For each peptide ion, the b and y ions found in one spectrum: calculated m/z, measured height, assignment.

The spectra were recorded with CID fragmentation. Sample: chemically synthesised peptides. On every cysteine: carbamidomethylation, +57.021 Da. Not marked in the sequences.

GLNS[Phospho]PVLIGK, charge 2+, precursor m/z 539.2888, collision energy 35
171.113	3	b2
204.134	71	y2
285.156	2	b3
317.218	39	y3
397.215	2	y7²⁺
430.302	25	y4
452.154	7	b4
454.236	62	y8²⁺
510.778	100	y9²⁺
549.207	1	b5
626.424	17	y6
648.275	7	b6
761.359	12	b7
793.422	9	y7
874.443	42	b8
907.465	12	y8
931.465	3	b9

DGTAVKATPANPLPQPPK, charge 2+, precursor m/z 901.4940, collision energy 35
274.103	1	b3
341.218	31	y3
345.140	5	b4
444.209	12	b5
469.277	3	y4
513.764	1	b11²⁺
529.803	3	y10²⁺
562.291	1	b12²⁺
566.330	26	y5
572.304	6	b6
580.327	3	y11²⁺
615.846	5	y12²⁺
643.341	24	b7
679.893	26	y13²⁺
729.427	10	y14²⁺
731.388	1	b15²⁺
744.389	46	b8
764.946	4	y15²⁺
776.466	21	y7
779.915	1	b16²⁺
815.470	5	y16²⁺
828.441	5	b17²⁺
841.441	1	b9
843.981	68	y17²⁺
890.509	5	y8
912.479	3	b10
961.547	3	y9
1026.521	9	b11
1058.599	100	y10
1159.647	47	y11
1230.684	58	y12
1236.658	23	b13
1333.711	1	b14
1358.779	23	y13
1457.848	1	y14
1461.770	31	b15

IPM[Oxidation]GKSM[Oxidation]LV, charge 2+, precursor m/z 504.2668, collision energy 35
211.144	2	b2
389.185	3	b7²⁺
399.198	4	y7²⁺
445.727	12	b8²⁺
447.725	100	y8²⁺
650.354	4	y6
777.363	1	b7
797.390	7	y7
894.442	1	y8

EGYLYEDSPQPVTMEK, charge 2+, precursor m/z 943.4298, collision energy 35
276.155	3	y2
350.135	8	b3
407.196	15	y3
463.219	5	b4
508.244	43	y4
607.312	2	y5
626.282	11	b5
630.792	1	y11²⁺
704.365	100	y6
712.324	4	y12²⁺
755.325	13	b6
768.866	6	y13²⁺
832.423	4	y7
850.398	8	y14²⁺
870.352	26	b7
878.909	14	y15²⁺
929.476	75	y8
957.384	14	b8
1016.508	57	y9
1054.436	2	b9
1131.535	58	y10
1182.495	52	b10
1260.578	74	y11
1279.548	1	b11
1378.616	37	b12
1423.641	47	y12
1479.664	18	b13
1536.725	10	y13
1610.704	12	b14
1739.747	9	b15

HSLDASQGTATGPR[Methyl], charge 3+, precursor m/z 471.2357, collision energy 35
169.595	13	b3²⁺
172.108	2	y3²⁺
189.135	4	y1
225.098	3	b2
227.108	1	b4²⁺
258.150	3	y5²⁺
286.187	6	y2
306.143	6	b6²⁺
308.674	7	y6²⁺
337.185	6	y7²⁺
338.182	8	b3
343.209	32	y3
370.172	27	b7²⁺
398.683	100	b8²⁺
401.214	11	y8²⁺
444.257	51	y4
449.207	79	b9²⁺
453.209	75	b4
480.249	11	y10²⁺
484.725	28	b10²⁺
515.294	25	y5
524.246	16	b5
535.249	56	b11²⁺
537.762	2	y11²⁺
563.760	7	b12²⁺
594.304	3	y12²⁺
611.278	14	b6
612.286	9	b13²⁺
616.341	16	y6
637.820	4	y13²⁺
673.363	20	y7
739.337	10	b7
796.358	3	b8
897.406	2	b9

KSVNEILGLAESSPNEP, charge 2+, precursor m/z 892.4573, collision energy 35
429.246	1	b4
456.209	14	y4
543.241	5	y5
558.288	3	b5
630.273	3	y6
671.372	14	b6
713.383	2	b14²⁺
759.316	10	y7
770.404	3	b15²⁺
784.456	28	b7
830.353	37	y8
834.926	100	b16²⁺
841.478	7	b8
943.437	3	y9
954.562	62	b9
1000.458	18	y10
1025.599	26	b10
1113.542	15	y11
1154.642	17	b11
1226.626	3	y12
1241.674	13	b12
1328.706	25	b13
1355.669	1	y13
1469.712	1	y14
1539.801	2	b15

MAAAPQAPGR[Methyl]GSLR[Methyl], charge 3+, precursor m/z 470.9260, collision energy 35
203.085	7	b2
274.122	12	b3
345.159	14	b4
385.735	2	y7²⁺
421.254	2	y8²⁺
442.212	3	b5
446.272	1	y4
485.283	1	y9²⁺
533.809	100	y10²⁺
569.328	13	y11²⁺
570.270	6	b6
604.847	76	y12²⁺
640.365	16	y13²⁺
641.308	10	b7

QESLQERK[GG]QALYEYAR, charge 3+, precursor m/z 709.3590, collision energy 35
246.156	3	y2
258.108	9	b2
345.140	3	b3
351.166	2	y5²⁺
407.708	2	y6²⁺
409.219	32	y3
436.217	2	b7²⁺
443.227	3	y7²⁺
458.225	5	b4
507.256	4	y8²⁺
538.262	39	y4
557.286	23	b8²⁺
586.283	7	b5
621.315	10	b9²⁺
628.325	12	y9²⁺
656.834	23	b10²⁺
701.325	100	y5
706.376	2	y10²⁺
715.326	1	b6
770.897	80	y11²⁺
794.908	5	b12²⁺
814.409	78	y6
834.926	78	y12²⁺
859.429	5	b13²⁺
871.427	8	b7
885.446	71	y7
891.468	23	y13²⁺
934.984	94	y14²⁺
940.961	2	b14²⁺
976.479	7	b15²⁺
999.506	9	y15²⁺
1013.505	16	y8
1255.643	3	y9

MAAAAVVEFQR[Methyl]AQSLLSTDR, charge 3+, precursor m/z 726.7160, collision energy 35
274.122	7	b3
290.146	1	y2
345.159	6	b4
391.194	5	y3
416.196	12	b5
460.246	1	y8²⁺
478.226	19	y4
495.764	1	y9²⁺
515.265	22	b6
580.823	31	y10²⁺
591.310	15	y5
594.813	37	b11²⁺
614.333	14	b7
630.332	15	b12²⁺
644.852	22	y11²⁺
694.361	22	b13²⁺
704.394	11	y6
718.386	33	y12²⁺
737.877	5	b14²⁺
743.376	7	b8
782.908	25	y13²⁺
791.426	16	y7
794.419	6	b15²⁺
832.442	100	y14²⁺
850.961	20	b16²⁺
881.976	36	y15²⁺
890.444	6	b9
894.477	10	b17²⁺
917.495	50	y16²⁺
919.484	12	y8
945.001	5	b18²⁺
953.013	28	y17²⁺
988.532	53	y18²⁺
990.521	12	y9
1018.503	8	b10
1024.050	15	y19²⁺
1188.619	2	b11
1259.656	1	b12

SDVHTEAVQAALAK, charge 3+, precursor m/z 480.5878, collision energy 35
147.113	2	y1
201.639	6	y4²⁺
203.066	5	b2
218.150	5	y2
237.158	2	y5²⁺
301.187	16	y6²⁺
302.135	5	b3
331.234	6	y3
335.146	3	b6²⁺
350.721	17	y7²⁺
370.664	11	b7²⁺
386.240	4	y8²⁺
402.271	22	y4
420.198	54	b8²⁺
439.194	3	b4
473.308	52	y5
484.228	1	b9²⁺
501.285	3	y10²⁺
519.746	14	b10²⁺
540.241	2	b5
555.265	9	b11²⁺
569.814	3	y11²⁺
601.367	100	y6
611.807	10	b12²⁺
619.349	24	y12²⁺
647.325	8	b13²⁺
669.284	8	b6
676.862	2	y13²⁺
700.435	6	y7
740.321	44	b7
771.472	2	y8
839.389	17	b8